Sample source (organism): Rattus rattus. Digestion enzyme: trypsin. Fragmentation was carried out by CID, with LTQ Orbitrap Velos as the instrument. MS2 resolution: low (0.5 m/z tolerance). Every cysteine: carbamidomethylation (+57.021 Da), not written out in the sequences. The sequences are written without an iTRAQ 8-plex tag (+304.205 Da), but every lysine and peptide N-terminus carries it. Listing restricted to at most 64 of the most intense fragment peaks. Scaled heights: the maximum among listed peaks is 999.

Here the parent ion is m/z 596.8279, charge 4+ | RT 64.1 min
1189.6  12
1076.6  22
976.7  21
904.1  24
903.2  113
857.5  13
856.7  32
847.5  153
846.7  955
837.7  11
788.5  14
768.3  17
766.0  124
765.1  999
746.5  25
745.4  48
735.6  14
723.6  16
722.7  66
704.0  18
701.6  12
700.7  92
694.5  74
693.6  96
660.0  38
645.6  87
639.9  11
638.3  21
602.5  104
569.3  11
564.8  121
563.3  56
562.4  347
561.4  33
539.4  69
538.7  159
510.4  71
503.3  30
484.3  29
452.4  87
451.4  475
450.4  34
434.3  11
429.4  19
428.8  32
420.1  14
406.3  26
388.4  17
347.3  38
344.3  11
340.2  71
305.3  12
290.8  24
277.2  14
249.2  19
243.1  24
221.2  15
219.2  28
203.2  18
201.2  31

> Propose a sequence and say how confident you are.
GRDEEQGIPLEYLEK [near certain, 99%]

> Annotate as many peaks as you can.
  451.4 y1
  290.8 y2(2+)
  693.6 y3
  347.3 y3(2+)
  856.7 y4
  428.8 y4(2+)
  510.4 b6(2+)
  1076.6 b7
  538.7 b7(2+)
  1189.6 b8
  700.7 b10(2+)
  765.1 b11(2+)
  846.7 b12(2+)
  903.2 b13(2+)
  562.4 y2-H2O
  745.4 b4-NH3
  452.4 y1 13C
  746.5 b4-NH3 13C
  857.5 y4 13C

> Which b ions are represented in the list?
b6, b7, b8, b10, b11, b12 and b13.

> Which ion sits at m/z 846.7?
The identity of the m/z 846.7 peak is b12(2+): the first 12 residues (GRDEEQGIPLEY), charge 2+.

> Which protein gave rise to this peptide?
Deoxycytidine kinase (Dck, P48769, Rattus norvegicus), residues 193 to 207.

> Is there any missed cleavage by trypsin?
The peptide has 1, after R2.